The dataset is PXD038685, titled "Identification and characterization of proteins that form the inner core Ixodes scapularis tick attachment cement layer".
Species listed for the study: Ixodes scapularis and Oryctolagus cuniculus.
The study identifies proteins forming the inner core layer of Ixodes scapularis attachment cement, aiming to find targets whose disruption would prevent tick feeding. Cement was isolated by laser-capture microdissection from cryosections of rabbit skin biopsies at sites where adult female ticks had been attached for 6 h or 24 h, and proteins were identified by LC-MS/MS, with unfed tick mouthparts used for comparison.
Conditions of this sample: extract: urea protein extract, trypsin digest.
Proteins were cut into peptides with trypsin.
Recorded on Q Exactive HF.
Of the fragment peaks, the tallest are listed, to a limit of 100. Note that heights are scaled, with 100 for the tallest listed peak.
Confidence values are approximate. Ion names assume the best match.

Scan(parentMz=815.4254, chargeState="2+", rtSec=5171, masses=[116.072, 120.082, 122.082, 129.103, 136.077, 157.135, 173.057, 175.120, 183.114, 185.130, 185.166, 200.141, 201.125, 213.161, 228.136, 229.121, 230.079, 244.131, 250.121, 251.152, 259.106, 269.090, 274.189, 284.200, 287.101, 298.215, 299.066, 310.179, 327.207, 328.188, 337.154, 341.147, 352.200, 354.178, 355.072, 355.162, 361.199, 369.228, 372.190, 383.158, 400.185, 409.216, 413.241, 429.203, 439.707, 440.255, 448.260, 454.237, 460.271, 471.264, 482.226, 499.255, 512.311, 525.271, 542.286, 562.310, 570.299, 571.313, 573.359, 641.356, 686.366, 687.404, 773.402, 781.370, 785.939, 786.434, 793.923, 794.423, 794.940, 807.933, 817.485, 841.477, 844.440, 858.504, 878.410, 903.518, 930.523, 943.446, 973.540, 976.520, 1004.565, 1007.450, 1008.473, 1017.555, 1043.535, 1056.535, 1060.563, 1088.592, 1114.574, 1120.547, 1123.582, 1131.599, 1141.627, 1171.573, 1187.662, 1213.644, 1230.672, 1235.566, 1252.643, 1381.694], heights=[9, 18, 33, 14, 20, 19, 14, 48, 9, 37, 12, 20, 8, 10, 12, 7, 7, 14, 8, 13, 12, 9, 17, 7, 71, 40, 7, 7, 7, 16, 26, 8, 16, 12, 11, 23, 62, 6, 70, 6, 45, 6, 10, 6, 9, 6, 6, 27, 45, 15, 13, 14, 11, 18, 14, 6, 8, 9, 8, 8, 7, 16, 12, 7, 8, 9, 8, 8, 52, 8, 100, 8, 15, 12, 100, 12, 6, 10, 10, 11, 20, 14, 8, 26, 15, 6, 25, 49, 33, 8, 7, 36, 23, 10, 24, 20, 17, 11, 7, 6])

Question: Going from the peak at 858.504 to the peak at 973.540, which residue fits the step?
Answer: The gap comes to 115.036. The residue that fits is aspartate (D), residue mass 115.027.

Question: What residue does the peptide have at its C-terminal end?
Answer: That is arginine (R).

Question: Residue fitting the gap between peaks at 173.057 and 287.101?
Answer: The interval measures 114.044 and matches asparagine (N), residue mass 114.043.

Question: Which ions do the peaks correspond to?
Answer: 175.12 is y(1) | 274.19 is y(2) | 460.27 is y(3) | 573.36 is y(4) | 687.40 is y(5) | 858.50 is y(6) | 973.54 is y(7) | 1060.56 is y(8) | 1131.60 is y(9) | 1230.67 is y(10) | 173.06 is b(2) | 287.10 is b(3) | 400.19 is b(4) | 499.26 is b(5) | 570.30 is b(6) | 943.45 is b(9) | 841.48 is y(6)-NH3 | 1043.54 is y(8)-NH3 | 1114.57 is y(9)-NH3 | 1213.64 is y(10)-NH3 | 269.09 is b(3)-H2O | 383.16 is b(4)-NH3 | 482.23 is b(5)-NH3 | 259.11 is a(3) | 372.19 is a(4) | 284.20 is int IVA | 327.21 is int NIV

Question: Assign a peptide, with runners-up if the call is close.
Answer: GDNIVASDK[Carbamyl]NIWVR
Match confidence: 90%

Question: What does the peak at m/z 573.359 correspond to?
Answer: It is y(4) at m/z 573.359: the last 4 residues (IWVR), charge 1+.

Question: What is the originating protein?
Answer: Salivary anticoagulant protein P23 (F6KSY2, Ixodes scapularis), residues 123 to 136 (shared; other genes: 3).